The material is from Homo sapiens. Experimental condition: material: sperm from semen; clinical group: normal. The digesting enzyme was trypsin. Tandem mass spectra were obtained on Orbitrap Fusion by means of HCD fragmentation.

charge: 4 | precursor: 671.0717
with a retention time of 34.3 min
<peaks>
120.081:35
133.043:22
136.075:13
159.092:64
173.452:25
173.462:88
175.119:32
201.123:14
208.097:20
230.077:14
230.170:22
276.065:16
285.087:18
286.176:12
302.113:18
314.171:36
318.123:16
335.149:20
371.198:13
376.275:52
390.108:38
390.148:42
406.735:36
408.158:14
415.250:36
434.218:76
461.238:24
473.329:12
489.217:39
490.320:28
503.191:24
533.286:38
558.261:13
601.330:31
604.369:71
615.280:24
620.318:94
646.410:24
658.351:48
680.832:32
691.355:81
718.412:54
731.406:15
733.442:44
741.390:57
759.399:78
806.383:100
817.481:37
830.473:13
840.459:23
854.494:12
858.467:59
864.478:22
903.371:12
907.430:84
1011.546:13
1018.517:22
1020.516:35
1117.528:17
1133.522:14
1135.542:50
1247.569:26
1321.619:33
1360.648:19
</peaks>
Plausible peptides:
* [TMT6plex]-GQWGTVC[Carbamidomethyl]DNLWDLTDASVVC[Carbamidomethyl]R - 99%
Calculated mass: 2680.2577 Da; Error: +0.0 ppm; Bonds covered: 18 of 20; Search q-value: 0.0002
Fragment ions: 175.12 y1; 335.15 y2; 434.22 y3; 533.29 y4; 620.32 y5; 691.36 y6; 806.38 y7; 907.43 y8; 1020.52 y9; 1135.54 y10; 1321.62 y11; 415.25 b2; 601.33 b3; 658.35 b4; 759.40 b5; 858.47 b6; 1133.52 b8; 1247.57 b9; 1360.65 b10; 318.12 y2-NH3; 1117.53 y10-H2O; 741.39 b5-H2O; 840.46 b6-H2O; 731.41 a5; 830.47 a6; 201.12 int. TV; 230.08 int. DN; 276.07 int. C[Carbamidomethyl]D; 286.18 int. SVV; 302.11 int. WD; 390.11 int. C[Carbamidomethyl]DN; 503.19 int. C[Carbamidomethyl]DNL; 133.04 Imm-C(cam); 159.09 Imm-W; 230.17 intact tag